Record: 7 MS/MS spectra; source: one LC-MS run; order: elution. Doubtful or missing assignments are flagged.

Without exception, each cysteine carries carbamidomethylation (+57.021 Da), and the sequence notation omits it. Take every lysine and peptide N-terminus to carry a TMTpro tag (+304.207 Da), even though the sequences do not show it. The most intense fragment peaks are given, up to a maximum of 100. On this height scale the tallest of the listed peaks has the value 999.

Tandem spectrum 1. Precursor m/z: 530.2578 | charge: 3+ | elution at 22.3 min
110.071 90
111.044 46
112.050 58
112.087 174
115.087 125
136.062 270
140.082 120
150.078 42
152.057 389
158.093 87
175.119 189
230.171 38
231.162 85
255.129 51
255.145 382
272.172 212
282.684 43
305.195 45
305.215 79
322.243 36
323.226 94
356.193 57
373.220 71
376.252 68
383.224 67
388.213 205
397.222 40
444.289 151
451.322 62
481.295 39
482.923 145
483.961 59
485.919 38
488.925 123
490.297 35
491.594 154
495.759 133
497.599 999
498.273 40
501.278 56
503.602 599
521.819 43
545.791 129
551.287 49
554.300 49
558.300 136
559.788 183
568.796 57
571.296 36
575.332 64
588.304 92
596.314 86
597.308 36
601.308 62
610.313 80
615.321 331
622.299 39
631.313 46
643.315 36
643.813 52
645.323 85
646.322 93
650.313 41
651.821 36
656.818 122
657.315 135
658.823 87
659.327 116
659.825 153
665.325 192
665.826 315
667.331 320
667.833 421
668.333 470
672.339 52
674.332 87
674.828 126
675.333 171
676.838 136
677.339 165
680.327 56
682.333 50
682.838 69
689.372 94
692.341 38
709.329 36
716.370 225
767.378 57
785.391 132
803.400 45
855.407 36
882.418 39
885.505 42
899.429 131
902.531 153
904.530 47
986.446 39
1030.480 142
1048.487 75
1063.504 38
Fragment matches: {"y1 +R": 175.12, "y2 +P": 272.17, "y3 +T": 373.22, "y4 +Q": 501.28, "y5 +G": 558.30, "y6 +G": 615.32, "y7 +T": 716.37, "b1 2+ +R": 231.16, "y1-NH3": 158.09, "y2-NH3": 255.15, "y3-NH3": 356.19, "y6-H2O": 597.31, "y8-H3PO4": 785.39, "y9-H3PO4": 899.43, "y10-H3PO4": 1030.48, "b2-NH3": 575.33, "b3-NH3": 689.37, "b4-H3PO4 2+": 388.21, "b7-H3PO4 2+": 495.76, "b8-H3PO4 2+": 559.79, "b9-H3PO4 2+": 610.31, "precursor-H3PO4 3+": 497.60, "immonium R-NH3": 112.09, "cleaved tag": 305.22}
Interpretation: RMNS(+79.97)TGGQTPR
P(correct): 98%

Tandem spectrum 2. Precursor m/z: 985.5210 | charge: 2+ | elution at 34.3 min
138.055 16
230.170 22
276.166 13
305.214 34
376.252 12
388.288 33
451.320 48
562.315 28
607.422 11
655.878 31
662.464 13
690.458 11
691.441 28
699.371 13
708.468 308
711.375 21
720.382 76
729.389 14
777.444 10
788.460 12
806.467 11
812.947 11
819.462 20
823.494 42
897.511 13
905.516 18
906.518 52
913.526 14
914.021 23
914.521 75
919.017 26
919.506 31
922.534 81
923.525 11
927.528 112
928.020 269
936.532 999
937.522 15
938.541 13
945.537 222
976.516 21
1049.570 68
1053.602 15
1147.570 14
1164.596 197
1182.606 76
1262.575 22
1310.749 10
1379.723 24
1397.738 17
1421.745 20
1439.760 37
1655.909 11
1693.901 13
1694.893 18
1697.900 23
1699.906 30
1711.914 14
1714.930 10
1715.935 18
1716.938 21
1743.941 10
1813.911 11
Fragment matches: {"y1 +K": 451.32, "y2 +R": 607.42, "y3 +T": 708.47, "y4 +D": 823.49, "b1 +A": 376.25, "b3 +GE": 562.32, "b5 +TR": 819.46, "b8 +FT(+79.97)D": 1262.58, "y3-H2O": 690.46, "y3-NH3": 691.44, "y4-NH3": 806.47, "y6-H3PO4": 1053.60, "y8-H3PO4": 1310.75, "y8-H3PO4 2+": 655.88, "b7-H3PO4": 1049.57, "b8-H3PO4": 1164.60, "b10-H3PO4": 1421.75, "b10-H3PO4 2+": 711.38, "precursor-H3PO4 2+": 936.53, "precursor-H2O 2+": 976.52, "cleaved tag": 305.21}
Interpretation: AGETRFT(+79.97)DTRK
P(correct): 98%

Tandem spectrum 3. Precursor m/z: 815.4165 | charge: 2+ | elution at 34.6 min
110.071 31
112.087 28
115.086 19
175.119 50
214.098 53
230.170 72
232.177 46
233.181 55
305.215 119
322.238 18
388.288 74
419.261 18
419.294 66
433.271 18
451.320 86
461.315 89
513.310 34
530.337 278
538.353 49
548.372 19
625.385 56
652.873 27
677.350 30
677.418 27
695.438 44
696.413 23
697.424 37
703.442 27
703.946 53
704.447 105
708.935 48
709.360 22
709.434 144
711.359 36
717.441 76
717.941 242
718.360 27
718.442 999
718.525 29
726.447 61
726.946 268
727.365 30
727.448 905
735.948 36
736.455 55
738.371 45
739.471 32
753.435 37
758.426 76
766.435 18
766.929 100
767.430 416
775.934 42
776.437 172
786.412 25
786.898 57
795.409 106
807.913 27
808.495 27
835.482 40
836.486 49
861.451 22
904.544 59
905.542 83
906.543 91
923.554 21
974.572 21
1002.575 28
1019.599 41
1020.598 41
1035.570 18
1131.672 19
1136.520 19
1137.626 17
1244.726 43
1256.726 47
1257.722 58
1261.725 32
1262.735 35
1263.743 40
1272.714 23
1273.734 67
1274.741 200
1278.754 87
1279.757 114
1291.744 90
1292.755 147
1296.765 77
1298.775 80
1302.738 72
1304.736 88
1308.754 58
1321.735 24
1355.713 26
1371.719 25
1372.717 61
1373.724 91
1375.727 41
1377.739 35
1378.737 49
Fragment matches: {"y1 +K": 451.32, "y2 +S": 538.35, "y3 +S": 625.39, "b1 +R": 461.32, "y6-H3PO4": 904.54, "b2-H3PO4": 530.34, "precursor-H3PO4 2+": 766.44, "immonium R-NH3": 112.09, "cleaved tag": 305.22}
Interpretation: RS(+79.97)PS(+79.97)LSSK
P(correct): 85%

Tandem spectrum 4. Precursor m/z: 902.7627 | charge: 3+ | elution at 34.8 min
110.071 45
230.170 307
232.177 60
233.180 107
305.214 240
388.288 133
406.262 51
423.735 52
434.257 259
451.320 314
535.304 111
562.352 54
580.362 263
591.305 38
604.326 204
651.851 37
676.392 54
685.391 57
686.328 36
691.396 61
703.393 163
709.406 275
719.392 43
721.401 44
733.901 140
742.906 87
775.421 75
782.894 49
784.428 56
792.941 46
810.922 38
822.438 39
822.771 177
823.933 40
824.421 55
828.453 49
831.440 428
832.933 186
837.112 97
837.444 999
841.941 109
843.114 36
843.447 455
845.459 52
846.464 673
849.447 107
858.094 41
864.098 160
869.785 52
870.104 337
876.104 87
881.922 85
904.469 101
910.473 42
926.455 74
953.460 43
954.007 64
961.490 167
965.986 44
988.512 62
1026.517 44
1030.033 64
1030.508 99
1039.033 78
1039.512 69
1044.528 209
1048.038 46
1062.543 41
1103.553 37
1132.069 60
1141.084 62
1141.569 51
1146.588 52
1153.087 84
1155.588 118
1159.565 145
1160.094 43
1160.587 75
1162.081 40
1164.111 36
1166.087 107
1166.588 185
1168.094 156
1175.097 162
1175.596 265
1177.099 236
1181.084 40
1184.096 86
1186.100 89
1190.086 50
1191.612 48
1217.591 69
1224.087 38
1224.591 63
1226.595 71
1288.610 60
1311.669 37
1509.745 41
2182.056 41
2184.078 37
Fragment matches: {"y1 +K": 451.32, "y2 +E": 580.36, "y3 +E": 709.41, "y4 +H": 846.46, "y4 2+": 423.74, "y5 +D": 961.49, "y10 2+": 953.46, "b1 +E": 434.26, "b2 +T": 535.30, "b8 2+": 782.89, "y2-H2O": 562.35, "y3-H2O": 691.40, "y4-H2O": 828.45, "y6-H3PO4": 1044.53, "y7-H3PO4": 1159.57, "y10-H3PO4 2+": 904.47, "y11-H3PO4 2+": 954.01, "b3-H3PO4": 604.33, "b4-H3PO4": 703.39, "b6-H2O 2+": 651.85, "b7-H3PO4 2+": 676.39, "b8-H3PO4 2+": 733.90, "b10-H3PO4 2+": 881.92, "a1": 406.26, "precursor-H3PO4 3+": 870.10, "immonium H": 110.07, "cleaved tag": 305.21}
Interpretation: ETS(+79.97)VSKEDT(+79.97)DHEEK
P(correct): 98%

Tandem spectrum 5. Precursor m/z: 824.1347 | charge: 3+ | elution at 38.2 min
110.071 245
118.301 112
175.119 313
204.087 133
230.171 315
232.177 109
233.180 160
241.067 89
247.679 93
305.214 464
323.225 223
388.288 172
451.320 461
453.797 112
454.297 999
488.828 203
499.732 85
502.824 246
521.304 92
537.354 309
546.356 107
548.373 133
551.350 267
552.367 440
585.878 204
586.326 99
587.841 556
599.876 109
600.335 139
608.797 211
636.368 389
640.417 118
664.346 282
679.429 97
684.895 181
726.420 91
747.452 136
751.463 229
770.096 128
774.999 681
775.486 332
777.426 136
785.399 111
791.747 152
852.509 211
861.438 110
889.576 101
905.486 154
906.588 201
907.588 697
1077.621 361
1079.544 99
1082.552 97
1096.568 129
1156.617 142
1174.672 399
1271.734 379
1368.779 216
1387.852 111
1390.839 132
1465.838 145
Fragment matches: {"y1 +K": 451.32, "y2 +T": 552.37, "y4 +AQ": 751.46, "y5 +T": 852.51, "y7 +PQ": 1077.62, "y8 +P": 1174.67, "y8 2+": 587.84, "y9 +P": 1271.73, "y9 2+": 636.37, "y10 +P": 1368.78, "y10 2+": 684.90, "y11 +P": 1465.84, "b5 2+": 600.34, "b3-H3PO4": 907.59, "b3-H3PO4 2+": 454.30, "b4-H3PO4 2+": 502.82, "b5-H3PO4 2+": 551.35, "b6-H3PO4 2+": 599.88, "cleaved tag": 305.21}
Interpretation: SKT(+79.97)PPPPPQTAQTK
P(correct): 75%
Alternative assignments: S(+79.97)KTPPPPPQTAQTK (25%)

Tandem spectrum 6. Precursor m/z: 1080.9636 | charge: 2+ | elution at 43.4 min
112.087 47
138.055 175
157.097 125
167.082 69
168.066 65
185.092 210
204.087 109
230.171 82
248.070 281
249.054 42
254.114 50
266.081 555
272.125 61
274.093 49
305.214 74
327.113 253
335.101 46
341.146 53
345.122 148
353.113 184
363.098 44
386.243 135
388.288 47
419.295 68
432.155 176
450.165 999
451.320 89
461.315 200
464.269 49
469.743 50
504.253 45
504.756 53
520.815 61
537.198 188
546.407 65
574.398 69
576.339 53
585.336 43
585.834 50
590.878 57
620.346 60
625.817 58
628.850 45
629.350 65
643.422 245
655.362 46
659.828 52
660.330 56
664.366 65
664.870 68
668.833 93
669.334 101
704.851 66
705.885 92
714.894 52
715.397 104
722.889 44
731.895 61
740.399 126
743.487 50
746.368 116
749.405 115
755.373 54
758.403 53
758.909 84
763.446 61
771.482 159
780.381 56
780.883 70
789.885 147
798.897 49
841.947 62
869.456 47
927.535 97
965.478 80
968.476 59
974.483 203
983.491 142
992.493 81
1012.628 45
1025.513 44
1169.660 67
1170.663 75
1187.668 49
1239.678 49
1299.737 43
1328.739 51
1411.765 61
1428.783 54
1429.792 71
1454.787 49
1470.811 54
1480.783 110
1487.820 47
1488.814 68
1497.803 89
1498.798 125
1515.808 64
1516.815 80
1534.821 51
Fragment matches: {"y2 +CS": 266.08, "y3 +S": 353.11, "y4 +P": 450.17, "y5 +S": 537.20, "b1 +R": 461.32, "b2 +L": 574.40, "b4 +S(+79.97)Q": 869.46, "y2-H2O": 248.07, "y3-H2O": 335.10, "y4-H2O": 432.16, "b3-H3PO4": 643.42, "b4-H3PO4": 771.48, "b6-H2O": 1025.51, "b8-H3PO4": 1187.67, "a2": 546.41, "internal SPS-H2O": 254.11, "internal SPS": 272.13, "internal PSC-H2O": 327.11, "internal PSC": 345.12, "immonium R-NH3": 112.09, "cleaved tag": 305.21}
Interpretation: RLS(+79.97)QSSLES(+79.97)ATSPSCS
P(correct): 40%
Alternative assignments: RLS(+79.97)QS(+79.97)SLESATSPSCS (25%); RLS(+79.97)QSSLESAT(+79.97)SPSCS (15%); RLS(+79.97)QSSLESATS(+79.97)PSCS (15%)

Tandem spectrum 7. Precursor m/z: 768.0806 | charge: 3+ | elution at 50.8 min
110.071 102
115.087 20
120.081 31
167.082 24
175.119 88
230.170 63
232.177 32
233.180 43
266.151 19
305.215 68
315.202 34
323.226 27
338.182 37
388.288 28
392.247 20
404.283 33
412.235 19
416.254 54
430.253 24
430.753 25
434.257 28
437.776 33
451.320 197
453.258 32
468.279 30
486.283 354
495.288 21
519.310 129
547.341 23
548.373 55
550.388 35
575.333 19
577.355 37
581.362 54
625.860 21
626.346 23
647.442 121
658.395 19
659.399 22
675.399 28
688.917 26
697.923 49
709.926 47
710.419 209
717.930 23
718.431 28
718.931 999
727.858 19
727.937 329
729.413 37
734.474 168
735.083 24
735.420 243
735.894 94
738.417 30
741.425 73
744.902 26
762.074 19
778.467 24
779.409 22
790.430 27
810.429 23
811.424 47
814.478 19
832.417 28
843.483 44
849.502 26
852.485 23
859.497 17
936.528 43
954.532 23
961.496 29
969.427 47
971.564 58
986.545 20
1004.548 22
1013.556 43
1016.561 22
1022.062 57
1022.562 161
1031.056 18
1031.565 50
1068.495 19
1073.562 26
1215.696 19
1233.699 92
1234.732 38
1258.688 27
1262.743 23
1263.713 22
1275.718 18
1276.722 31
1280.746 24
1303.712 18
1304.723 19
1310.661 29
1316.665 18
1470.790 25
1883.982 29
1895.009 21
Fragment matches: {"y1 +K": 451.32, "y2 +V": 550.39, "y3 +P": 647.44, "y4 +S": 734.47, "y5 +D": 849.50, "y6 +S": 936.53, "y9 +PLS": 1233.70, "b1 +V": 404.28, "b2 +D": 519.31, "b4 +VG": 675.40, "b5 2+ +R": 416.25, "y9-H2O": 1215.70, "y11-NH3 2+": 727.86, "y14-H3PO4 2+": 843.48, "b5-NH3": 814.48, "b7-H3PO4": 971.56, "b7-H3PO4 2+": 486.28, "b12-H3PO4": 1470.79, "b12-H3PO4 2+": 735.89, "b13-H3PO4 2+": 779.41, "precursor-H3PO4 3+": 735.42, "precursor-H2O 3+": 762.07, "cleaved tag": 305.22}
Interpretation: VDVGRAS(+79.97)PLSSDSPVK
P(correct): 98%

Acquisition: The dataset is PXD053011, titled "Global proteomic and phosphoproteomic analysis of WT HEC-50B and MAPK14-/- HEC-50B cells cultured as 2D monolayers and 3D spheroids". The sample comes from Homo sapiens. Sample details: strain: HEC-50B; material: cells; time: 12 days culture; extract: phosphopeptides (Fe-NTA enrichment); mixed conditions: wild type and MAPK14 knockout, 2D monolayer and 3D spheroid; fraction: 4. Protease for the digest: trypsin. Fragmentation: HCD; instrument: Orbitrap Exploris 480.